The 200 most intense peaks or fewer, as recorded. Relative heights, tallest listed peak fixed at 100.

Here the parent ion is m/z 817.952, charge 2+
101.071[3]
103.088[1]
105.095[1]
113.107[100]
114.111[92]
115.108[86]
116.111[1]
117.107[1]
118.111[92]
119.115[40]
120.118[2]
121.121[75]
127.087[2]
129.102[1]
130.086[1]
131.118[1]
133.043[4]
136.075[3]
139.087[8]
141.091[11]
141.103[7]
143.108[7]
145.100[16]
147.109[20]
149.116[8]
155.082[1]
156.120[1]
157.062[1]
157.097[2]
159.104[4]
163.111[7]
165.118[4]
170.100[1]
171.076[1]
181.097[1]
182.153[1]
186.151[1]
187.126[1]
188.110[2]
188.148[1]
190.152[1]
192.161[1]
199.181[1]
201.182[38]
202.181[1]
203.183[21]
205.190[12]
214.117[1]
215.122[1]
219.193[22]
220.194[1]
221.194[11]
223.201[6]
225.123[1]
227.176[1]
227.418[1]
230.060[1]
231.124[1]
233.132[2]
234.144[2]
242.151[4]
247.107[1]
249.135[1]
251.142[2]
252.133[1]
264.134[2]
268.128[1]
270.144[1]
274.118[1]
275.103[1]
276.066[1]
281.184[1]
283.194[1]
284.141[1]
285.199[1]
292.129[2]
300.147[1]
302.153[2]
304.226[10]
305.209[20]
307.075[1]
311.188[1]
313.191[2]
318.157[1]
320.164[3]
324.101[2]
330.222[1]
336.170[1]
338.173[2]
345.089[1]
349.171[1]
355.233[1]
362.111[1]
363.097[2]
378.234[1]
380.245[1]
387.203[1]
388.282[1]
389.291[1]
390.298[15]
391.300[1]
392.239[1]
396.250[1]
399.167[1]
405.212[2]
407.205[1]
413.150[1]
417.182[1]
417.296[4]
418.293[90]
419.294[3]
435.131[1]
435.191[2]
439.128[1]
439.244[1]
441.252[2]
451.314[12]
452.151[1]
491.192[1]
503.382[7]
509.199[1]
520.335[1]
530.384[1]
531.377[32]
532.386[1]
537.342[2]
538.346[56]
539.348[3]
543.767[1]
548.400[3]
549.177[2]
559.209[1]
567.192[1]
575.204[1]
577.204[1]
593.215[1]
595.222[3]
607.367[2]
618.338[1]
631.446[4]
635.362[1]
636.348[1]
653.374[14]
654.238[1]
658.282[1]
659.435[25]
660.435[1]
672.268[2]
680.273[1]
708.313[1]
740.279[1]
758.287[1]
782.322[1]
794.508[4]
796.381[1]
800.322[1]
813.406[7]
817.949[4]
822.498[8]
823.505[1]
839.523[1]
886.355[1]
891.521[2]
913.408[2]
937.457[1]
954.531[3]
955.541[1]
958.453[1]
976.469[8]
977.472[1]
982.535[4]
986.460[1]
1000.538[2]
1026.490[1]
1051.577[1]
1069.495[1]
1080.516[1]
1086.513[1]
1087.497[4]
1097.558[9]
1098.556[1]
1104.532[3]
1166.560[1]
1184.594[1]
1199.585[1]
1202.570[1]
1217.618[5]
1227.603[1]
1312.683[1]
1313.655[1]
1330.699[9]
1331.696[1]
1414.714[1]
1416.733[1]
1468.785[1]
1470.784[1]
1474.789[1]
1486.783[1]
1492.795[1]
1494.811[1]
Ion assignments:
451.314	y1
538.346	y2
653.374	y3
813.406	y4
407.205	y4^2
976.469	y5
1104.532	y6
1217.618	y7
418.293	b1
531.377	b2
659.435	b3
822.498	b4
982.535	b5
1097.558	b6
1184.594	b7
520.335	y2-18
635.362	y3-18
636.348	y3-17
796.381	y4-17
958.453	y5-18
1086.513	y6-18
1087.497	y6-17
543.767	y6-18^2
1199.585	y7-18
1080.516	b6-17
1166.560	b7-18
390.298	a1
503.382	a2
631.446	a3
794.508	a4
954.531	a5
817.949	precursor^2
242.151	internal-IQ
264.134	internal-QY-28
276.066	internal-C(cam)N(deam)
292.129	internal-QY
324.101	internal-YC(cam)
363.097	internal-C(cam)N(deam)S
405.212	internal-IQY
439.128	internal-YC(cam)N(deam)
101.071	Imm-Q
133.043	Imm-C(cam)
136.075	Imm-Y
113.107	reporter ion
114.111	reporter ion
115.108	reporter ion
116.111	reporter ion
117.107	reporter ion
118.111	reporter ion
119.115	reporter ion
120.118	reporter ion
121.121	reporter ion
391.300	a1 isotope
419.294	b1 isotope
532.386	b2 isotope
539.348	y2 isotope
660.435	b3 isotope
823.505	b4 isotope
955.541	a5 isotope
977.472	y5 isotope
1098.556	b6 isotope
Suggested sequence: (itraq8)-LIQYC(cam)N(deam)SK(itraq8) [almost certain, 99%]
Modifications: an iTRAQ 8-plex tag on the N-terminus, carbamidomethylation on C5, deamidation on N6 and an iTRAQ 8-plex tag on K8; Calculated mass: 1633.8959 Da; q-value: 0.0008; Observed mass: 1633.889 Da; Residues the ladder does not order: none

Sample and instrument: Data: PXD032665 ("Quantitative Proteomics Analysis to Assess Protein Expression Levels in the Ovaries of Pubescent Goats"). Taxonomy: Capra hircus. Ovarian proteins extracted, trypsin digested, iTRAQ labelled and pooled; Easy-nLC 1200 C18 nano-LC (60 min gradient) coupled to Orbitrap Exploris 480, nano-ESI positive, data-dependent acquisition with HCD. The sample: strain: Anhui white goat; material: ovary; itraq mix: prepubertal and pubertal ovaries. Enzyme: trypsin.